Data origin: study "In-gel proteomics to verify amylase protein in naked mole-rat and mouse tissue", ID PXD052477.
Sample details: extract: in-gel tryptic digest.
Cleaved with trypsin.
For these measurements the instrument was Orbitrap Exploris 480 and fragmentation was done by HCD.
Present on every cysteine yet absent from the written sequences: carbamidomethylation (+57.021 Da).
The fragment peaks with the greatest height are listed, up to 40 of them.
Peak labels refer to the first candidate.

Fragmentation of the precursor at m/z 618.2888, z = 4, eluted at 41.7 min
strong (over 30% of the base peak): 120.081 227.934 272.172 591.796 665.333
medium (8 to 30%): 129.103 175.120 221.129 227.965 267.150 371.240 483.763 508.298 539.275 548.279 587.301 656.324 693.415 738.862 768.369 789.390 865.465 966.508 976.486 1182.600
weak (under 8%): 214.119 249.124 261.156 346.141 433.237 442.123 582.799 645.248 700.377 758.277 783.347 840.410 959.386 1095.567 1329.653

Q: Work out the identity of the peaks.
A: 120.081 is F immonium | 175.120 is y1 | 214.119 is b2 | 221.129 is internal FT-28 | 249.124 is internal FT | 272.172 is y2 | 371.240 is y3 | 433.237 is y8^2 | 483.763 is y9^2 | 508.298 is y4 | 539.275 is y10-18^2 | 548.279 is y10^2 | 582.799 is y11-18^2 | 591.796 is y11^2 | 645.248 is b6 | 656.324 is y12-18^2 | 665.333 is y12^2 | 693.415 is y6 | 738.862 is y13^2 | 789.390 is y14^2 | 865.465 is y8 | 966.508 is y9 | 1095.567 is y10 | 1182.600 is y11 | 1329.653 is y12

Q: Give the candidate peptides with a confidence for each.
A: VNNDDSFTTFFSETGN(deam)GKHVPR (0.98)

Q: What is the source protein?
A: Tubulin alpha chain (GW7_16361, G5BWP1, Heterocephalus glaber), residues 95 to 116 (not unique: other genes encoding it, 1).

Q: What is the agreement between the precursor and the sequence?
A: m/z (calc) = 618.2872; error = +2.6 ppm.